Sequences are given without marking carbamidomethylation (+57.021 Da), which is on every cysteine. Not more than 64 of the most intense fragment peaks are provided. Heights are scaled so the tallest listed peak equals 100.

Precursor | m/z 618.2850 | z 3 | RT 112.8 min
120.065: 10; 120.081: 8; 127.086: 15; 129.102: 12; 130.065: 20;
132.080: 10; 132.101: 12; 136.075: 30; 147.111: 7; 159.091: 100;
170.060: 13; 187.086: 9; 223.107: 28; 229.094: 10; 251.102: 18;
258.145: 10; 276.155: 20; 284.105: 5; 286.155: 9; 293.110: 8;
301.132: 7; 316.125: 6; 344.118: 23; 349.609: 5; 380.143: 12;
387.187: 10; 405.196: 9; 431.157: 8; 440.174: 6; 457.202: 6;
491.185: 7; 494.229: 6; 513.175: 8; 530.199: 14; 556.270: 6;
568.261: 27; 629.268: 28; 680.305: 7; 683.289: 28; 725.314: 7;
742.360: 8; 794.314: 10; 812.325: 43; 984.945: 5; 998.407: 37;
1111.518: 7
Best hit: VWNNDLLWEDYEEK
Certainty: almost certain, 98%
Modified residues: none; Monoisotopic mass: 1851.8315 Da; Backbone bonds with an ion: 10 of 13; From protein: Bridging integrator 2 (BIN2, Q9UBW5); Residues: 103-116; Taxon: Homo sapiens; Observed mass: 1851.833 Da; Cleavage: one end was not made by the enzyme; Order not shown by the fragments: V1-W2, N3-D5
Fragment ions: 159.091 [imm W], 812.325 [y6], 998.407 [y7], 136.075 [imm Y], 629.268 [b5], 683.289 [y5], 568.261 [y4], 344.118 [int NND], 276.155 [y2], 530.199 [int WNND], 129.102 [y1-H2O], 229.094 [int NN], 387.187 [y3-H2O], 258.145 [y2-H2O], 794.314 [y6-H2O], 405.196 [y3], 286.155 [b2], 293.110 [int YE], 431.157 [int WED], 742.360 [b6], 301.132 [int WN], 147.111 [y1], 725.314 [b6-NH3], 457.202 [int NNDL]

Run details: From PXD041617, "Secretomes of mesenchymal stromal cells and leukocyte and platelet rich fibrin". Species: Homo sapiens. Recorded for this sample: material: L-PRF conditioned medium; extract: conditioned medium, 3 kDa ultrafiltration. The protein sample was treated with trypsin for digestion. Mass spectrometer LTQ Orbitrap Elite, fragmentation HCD.